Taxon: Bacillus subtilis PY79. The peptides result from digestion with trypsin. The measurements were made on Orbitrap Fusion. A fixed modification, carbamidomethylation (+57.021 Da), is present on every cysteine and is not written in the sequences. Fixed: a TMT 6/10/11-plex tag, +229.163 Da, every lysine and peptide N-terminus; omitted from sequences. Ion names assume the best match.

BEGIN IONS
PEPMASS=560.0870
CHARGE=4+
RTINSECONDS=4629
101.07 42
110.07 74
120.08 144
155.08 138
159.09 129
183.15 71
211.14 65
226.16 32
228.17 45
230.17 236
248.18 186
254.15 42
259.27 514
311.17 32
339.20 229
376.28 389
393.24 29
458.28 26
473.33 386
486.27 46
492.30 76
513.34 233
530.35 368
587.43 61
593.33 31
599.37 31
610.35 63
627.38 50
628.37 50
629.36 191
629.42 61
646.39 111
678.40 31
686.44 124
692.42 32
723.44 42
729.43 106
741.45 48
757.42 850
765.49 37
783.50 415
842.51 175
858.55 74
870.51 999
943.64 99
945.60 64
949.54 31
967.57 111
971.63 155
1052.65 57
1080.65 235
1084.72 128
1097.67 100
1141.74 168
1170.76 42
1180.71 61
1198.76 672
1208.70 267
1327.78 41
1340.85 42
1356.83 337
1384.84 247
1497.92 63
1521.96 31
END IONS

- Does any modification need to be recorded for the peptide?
  Modifications to report: none.

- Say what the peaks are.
  870.51: b5
757.42: b4
783.50: y6
376.28: y1
473.33: y2
530.35: y3
1208.70: b8
230.17: cleaved tag
1080.65: b7
339.20: internal QIP
629.36: b3
842.51: a5
120.08: Imm-F
155.08: internal PG
686.44: y5
967.57: b6
729.43: a4
492.30: b2
110.07: Imm-H
183.15: internal IP-CO
211.14: internal IP
1180.71: a8
629.42: y4
1052.65: a7
627.38: y10-NH3++
486.27: internal PLQF
254.15: internal VPG
101.07: Imm-Q
311.17: internal PGVG
393.24: b1

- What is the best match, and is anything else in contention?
  * YVHQIPLQFVPGVGPK - 99%
Probable co-eluting peptide: KPSSILGGWIINHK [z=4] - y2 513.34, b4 858.55, b5 971.63, b6 1084.72, b7 1141.74, b8 1198.76, b9 1384.84, b10 1497.92